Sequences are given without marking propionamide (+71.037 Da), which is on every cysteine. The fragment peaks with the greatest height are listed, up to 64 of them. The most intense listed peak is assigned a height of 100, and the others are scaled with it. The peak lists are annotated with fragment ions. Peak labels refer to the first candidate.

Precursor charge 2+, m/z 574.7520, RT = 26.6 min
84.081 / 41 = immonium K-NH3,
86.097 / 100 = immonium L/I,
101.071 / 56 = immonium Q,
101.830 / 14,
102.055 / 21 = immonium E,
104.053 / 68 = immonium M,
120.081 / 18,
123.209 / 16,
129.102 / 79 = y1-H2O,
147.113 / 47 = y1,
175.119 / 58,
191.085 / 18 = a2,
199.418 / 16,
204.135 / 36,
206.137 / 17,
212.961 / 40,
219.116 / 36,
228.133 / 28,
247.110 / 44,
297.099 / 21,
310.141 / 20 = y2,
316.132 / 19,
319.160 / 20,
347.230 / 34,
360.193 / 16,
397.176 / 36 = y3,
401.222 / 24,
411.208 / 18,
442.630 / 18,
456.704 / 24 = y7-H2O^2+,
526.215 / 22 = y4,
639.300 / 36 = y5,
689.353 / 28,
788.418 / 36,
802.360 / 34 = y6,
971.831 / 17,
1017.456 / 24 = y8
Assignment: MSQYLESM[Dioxidation]K (confidence 90%)
Formula: C47H77N11O18S2; Mass error: +0.4 ppm; Explained intensity: 52%; Cleavages seen: 7 of 8; Organism: Bos taurus; Neutral mass: 1147.489 Da; Stretches of unproven order: S2-Q3

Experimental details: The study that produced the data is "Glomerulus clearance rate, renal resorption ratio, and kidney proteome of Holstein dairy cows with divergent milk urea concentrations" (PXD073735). The sample derives from Bos taurus. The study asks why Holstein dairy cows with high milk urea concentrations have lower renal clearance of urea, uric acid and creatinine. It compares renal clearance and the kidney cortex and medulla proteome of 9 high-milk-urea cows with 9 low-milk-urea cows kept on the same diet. Proteins were subjected to digestion with trypsin. What were the spectra measured on? Q Exactive HF.